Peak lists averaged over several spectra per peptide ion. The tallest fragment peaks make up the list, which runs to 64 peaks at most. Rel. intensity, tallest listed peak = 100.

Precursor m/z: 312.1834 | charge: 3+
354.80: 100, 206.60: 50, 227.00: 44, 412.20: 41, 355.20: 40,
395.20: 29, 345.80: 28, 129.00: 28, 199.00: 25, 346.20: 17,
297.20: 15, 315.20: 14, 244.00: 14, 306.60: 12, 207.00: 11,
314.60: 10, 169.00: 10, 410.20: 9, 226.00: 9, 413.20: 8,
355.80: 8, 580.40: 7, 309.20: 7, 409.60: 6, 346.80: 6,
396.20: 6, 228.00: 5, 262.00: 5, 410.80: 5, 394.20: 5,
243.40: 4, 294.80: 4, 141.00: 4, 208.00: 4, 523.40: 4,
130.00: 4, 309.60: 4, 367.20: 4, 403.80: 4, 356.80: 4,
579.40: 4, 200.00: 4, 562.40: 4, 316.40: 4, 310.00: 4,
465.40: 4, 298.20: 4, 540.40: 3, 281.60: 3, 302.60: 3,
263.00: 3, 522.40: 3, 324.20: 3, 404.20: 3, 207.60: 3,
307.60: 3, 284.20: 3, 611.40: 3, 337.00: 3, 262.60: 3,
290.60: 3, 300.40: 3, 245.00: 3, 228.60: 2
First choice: PEPAKPAPK
Posterior probability: 99%
Competing matches: none
Theoretical neutral mass: 933.5284 Da | Share of listed intensity explained: 54% | Bond coverage: 6 of 8
Identified fragments:
354.80: 100 [y(7)++], 206.60: 50 [y(4)++], 227.00: 44 [b(2)], 412.20: 41 [y(4)], 355.20: 40 [?],
395.20: 29 [?], 345.80: 28 [?], 129.00: 28 [y(1)-H2O], 199.00: 25 [a(2)], 346.20: 17 [b(7)++],
297.20: 15 [y(3)-H2O or y(6)-H2O++], 315.20: 14 [y(3)], 244.00: 14 [y(2)], 306.60: 12 [?], 207.00: 11 [?],
314.60: 10 [?], 169.00: 10 [?], 410.20: 9 [y(8)-H2O++], 226.00: 9 [?], 413.20: 8 [y(4) M+1],
355.80: 8 [?], 580.40: 7 [?], 309.20: 7 [?], 409.60: 6 [?], 346.80: 6 [?],
396.20: 6 [?], 228.00: 5 [?], 262.00: 5 [?], 410.80: 5 [?], 394.20: 5 [?],
243.40: 4 [?], 294.80: 4 [?], 141.00: 4 [?], 208.00: 4 [?], 523.40: 4 [?],
130.00: 4 [?], 309.60: 4 [?], 367.20: 4 [?], 403.80: 4 [?], 356.80: 4 [?],
579.40: 4 [?], 200.00: 4 [?], 562.40: 4 [?], 316.40: 4 [?], 310.00: 4 [?],
465.40: 4 [?], 298.20: 4 [?], 540.40: 3 [y(5)], 281.60: 3 [?], 302.60: 3 [?],
263.00: 3 [?], 522.40: 3 [?], 324.20: 3 [b(3)], 404.20: 3 [?], 207.60: 3 [?],
307.60: 3 [?], 284.20: 3 [?], 611.40: 3 [y(6)], 337.00: 3 [?], 262.60: 3 [?],
290.60: 3 [?], 300.40: 3 [?], 245.00: 3 [?], 228.60: 2 [?]

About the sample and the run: Biological source: Danio rerio. Note that fragmentation was by CID. Low-resolution MS/MS; allow 0.5 m/z on fragment masses.